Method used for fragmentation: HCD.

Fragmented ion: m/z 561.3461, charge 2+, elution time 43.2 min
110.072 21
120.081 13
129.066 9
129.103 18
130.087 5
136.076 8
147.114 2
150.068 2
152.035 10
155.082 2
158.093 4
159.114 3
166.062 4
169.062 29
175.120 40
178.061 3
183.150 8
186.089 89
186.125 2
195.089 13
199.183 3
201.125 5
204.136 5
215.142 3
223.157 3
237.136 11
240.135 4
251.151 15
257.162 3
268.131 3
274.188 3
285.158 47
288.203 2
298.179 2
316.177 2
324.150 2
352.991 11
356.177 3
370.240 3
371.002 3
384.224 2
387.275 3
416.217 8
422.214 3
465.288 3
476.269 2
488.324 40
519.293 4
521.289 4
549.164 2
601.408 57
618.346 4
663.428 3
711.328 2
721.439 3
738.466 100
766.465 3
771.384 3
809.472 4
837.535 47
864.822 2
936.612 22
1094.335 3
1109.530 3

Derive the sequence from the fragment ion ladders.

The precursor m/z of 561.3461 at charge 2+ translates to a neutral mass of 1120.678 Da.

The y ladder begins at 19.018 (water plus a proton) and is read from the C-terminus:
y1 175.120: +156.102 = R
y2 274.188: +99.068 = V
y3 387.275: +113.087 = L/I
y4 488.324: +101.049 = T
y5 601.408: +113.084 = L/I
y6 738.466: +137.058 = H
y7 837.535: +99.069 = V
y8 936.612: +99.077 = V
Going from the last y ion to the whole peptide (MH+): 185.07 = tentatively A + N, or G + Q, order unknown

Reading from the N-terminal end, the b series starts at a proton (1.007):
b2 186.089: +185.082 = tentatively A + N, or G + Q, order unknown
b3 285.158: +99.069 = V
b4 384.224: +99.066 = V
b5 521.289: +137.065 = H

Together the steps give [185.082]VVHLTLVR, with each open stretch written as its mass. Mass does not tell L from I, so L stands for either.

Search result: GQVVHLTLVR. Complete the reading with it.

185.082 = GQ (calculated 185.080)
Whole peptide: calculated 1120.672 Da, measured 1120.678.

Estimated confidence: 99%
Fragment annotation: 738.466 y(6)+ | 186.089 b(2)+ | 601.408 y(5)+ | 285.158 b(3)+ | 837.535 y(7)+ | 488.324 y(4)+ | 175.120 y(1)+ | 169.062 b(2)-NH3+ | 936.612 y(8)+ | 110.072 immonium H | 251.151 internal HL | 237.136 internal VH | 521.289 b(5)+ | 158.093 a(2)+ | 223.157 internal HL-CO | 387.275 y(3)+ | 274.188 y(2)+ | 465.288 b(9)-H2O++ | 257.162 a(3)+ | 268.131 b(3)-NH3+ | 721.439 y(6)-NH3+ | 215.142 internal LT | 384.224 b(4)+